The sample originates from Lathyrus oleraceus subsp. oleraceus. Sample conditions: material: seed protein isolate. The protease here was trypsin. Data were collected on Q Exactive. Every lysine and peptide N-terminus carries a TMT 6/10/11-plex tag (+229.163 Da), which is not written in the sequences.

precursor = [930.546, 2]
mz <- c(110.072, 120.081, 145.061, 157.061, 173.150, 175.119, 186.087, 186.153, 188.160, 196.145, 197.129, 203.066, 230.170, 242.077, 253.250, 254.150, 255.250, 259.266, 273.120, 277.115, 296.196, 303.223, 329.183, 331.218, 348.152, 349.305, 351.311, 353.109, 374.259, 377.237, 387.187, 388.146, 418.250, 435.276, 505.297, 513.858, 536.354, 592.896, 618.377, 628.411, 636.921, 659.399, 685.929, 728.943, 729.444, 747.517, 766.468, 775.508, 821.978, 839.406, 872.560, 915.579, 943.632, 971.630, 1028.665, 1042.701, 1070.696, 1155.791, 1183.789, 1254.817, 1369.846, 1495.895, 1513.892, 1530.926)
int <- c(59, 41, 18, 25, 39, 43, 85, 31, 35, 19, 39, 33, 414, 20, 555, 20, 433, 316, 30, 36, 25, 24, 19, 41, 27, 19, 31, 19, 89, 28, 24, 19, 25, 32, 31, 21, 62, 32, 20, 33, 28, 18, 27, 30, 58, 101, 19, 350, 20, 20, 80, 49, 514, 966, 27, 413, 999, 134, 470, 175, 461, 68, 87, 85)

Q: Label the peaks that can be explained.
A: {"b1": 331.218, "b2": 418.250, "b3": 775.508, "b4": 872.560, "b5": 971.630, "b6": 1070.696, "b7": 1183.789, "b8": 1254.817, "b9": 1369.846, "b10^2": 728.943, "b11": 1513.892, "y3-H2O": 329.183, "y4-NH3": 387.187, "b11-H2O": 1495.895, "a1": 303.223, "a3": 747.517, "a5": 943.632, "a6": 1042.701, "a7": 1155.791, "int(SG)": 145.061, "int(GQ)": 186.087, "int(PV)": 197.129, "int(N[+0.9840]S)": 203.066, "int(SGQ)": 273.120, "int(PVV)": 296.196, "int(N[+0.9840]SGQ)": 388.146, "cleaved tag": 230.170}

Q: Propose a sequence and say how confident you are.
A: TSKPVVIAN[+0.9840]SGQLS
Confidence in the match: secure

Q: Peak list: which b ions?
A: b1, b2, b3, b4, b5, b6, b7, b8, b9, b10 and b11.

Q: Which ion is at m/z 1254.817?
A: m/z 1254.817 is identified as b8, representing the first 8 residues (TSKPVVIA), charge 1+.

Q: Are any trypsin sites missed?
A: It has none.

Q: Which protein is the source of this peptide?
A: Peptidyl-prolyl cis-trans isomerase (KIW84_074055, A0A9D4VQB0, Pisum sativum), residues 159 to 172.